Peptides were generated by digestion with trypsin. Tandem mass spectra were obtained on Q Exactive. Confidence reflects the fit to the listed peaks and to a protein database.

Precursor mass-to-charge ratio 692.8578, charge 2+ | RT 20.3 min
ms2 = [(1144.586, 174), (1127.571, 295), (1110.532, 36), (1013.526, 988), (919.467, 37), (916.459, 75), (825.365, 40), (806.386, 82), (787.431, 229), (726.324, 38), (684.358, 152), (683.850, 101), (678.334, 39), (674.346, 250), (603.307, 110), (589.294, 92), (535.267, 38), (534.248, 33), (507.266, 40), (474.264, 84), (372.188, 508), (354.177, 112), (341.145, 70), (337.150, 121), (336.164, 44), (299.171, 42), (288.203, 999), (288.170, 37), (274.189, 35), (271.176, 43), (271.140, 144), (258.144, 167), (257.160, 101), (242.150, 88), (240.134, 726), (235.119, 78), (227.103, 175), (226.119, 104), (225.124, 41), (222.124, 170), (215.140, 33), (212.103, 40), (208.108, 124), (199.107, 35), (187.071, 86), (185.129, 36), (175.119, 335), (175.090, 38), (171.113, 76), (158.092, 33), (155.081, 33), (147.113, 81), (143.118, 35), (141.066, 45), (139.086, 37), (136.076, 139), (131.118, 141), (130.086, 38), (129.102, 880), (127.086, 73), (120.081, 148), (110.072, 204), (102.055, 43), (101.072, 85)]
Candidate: EKNPELAEADLR [99%]
Modifications: none
Calculated monoisotopic mass: 1383.6994 Da
Error: +1.2 ppm
Matched intensity: 58%
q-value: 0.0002
Neutral mass: 1383.701 Da
Order taken from the database: E1-K2, P4-E5, A9-D10
Explained peaks: 102.055 (a1), 158.092 (y1-NH3), 175.119 (y1), 185.129 (internal LA), 187.071 (internal AD), 199.107 (internal PE-CO), 212.103 (internal NP), 227.103 (internal PE), 240.134 (b2-H2O), 258.144 (b2), 271.176 (y2-NH3), 288.203 (y2), 341.145 (internal NPE), 354.177 (b3-H2O), 372.188 (b3), 474.264 (y4), 507.266 (y9++), 603.307 (y5), 674.346 (y6), 683.850 (p-H2O++), 787.431 (y7), 1013.526 (y9), 1110.532 (y10-NH3), 1127.571 (y10)